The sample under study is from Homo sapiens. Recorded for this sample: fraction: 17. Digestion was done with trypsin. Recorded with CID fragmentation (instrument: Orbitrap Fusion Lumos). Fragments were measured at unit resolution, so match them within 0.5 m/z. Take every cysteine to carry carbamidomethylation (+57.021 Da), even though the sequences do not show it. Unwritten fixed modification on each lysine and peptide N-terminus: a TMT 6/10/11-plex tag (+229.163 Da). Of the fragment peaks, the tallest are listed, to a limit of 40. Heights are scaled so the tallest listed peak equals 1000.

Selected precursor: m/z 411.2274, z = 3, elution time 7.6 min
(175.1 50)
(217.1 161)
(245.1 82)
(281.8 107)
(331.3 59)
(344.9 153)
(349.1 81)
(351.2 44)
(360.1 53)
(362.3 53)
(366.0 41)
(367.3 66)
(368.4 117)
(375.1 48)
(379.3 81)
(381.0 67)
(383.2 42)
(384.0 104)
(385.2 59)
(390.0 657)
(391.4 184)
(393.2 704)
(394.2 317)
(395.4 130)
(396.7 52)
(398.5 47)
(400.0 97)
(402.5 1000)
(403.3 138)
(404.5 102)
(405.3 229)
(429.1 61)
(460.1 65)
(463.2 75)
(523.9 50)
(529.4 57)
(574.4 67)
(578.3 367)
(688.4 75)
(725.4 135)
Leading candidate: M[+15.9949]GVHHLHR
Est. probability: 0.50
Peak annotations:
y1 175.1
y4 2+ 281.8
y6 2+ 400.0
b7 2+ 529.4
a1 349.1
parent-H2O 3+ 405.3